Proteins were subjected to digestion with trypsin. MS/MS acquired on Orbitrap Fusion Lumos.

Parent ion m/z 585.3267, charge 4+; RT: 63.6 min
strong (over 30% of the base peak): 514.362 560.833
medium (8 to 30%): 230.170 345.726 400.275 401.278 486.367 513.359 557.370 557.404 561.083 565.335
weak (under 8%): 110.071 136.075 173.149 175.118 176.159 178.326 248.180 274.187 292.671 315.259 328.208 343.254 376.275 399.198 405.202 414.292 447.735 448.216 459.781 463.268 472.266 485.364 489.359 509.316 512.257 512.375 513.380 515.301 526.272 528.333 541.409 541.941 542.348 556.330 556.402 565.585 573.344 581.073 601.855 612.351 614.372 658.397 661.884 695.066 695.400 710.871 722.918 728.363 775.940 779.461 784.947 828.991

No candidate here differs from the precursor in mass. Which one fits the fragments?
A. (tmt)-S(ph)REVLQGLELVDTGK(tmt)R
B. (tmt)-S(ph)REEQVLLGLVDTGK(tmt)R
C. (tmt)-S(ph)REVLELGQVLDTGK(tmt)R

Option: C; peptide: (tmt)-S(ph)REVLELGQVLDTGK(tmt)R.

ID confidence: almost certain, 99%
Peak assignments:
175.118  y1
230.170  intact tag
292.671  b3-H3PO4^2
345.726  y4^2
447.735  b5^2
459.781  y6^2
463.268  b6-H3PO4^2
509.316  y7^2
512.257  b6^2
514.362  y2-H2O
560.833  precursor-H3PO4^4
561.083  precursor-H3PO4^4 iso1
573.344  y8^2
581.073  precursor-NH3^4
601.855  y9^2
612.351  b9-H3PO4^2
658.397  y10^2
661.884  b10-H3PO4^2
710.871  b10^2
722.918  y11^2
775.940  b12-H3PO4^2
779.461  y12^2
828.991  y13^2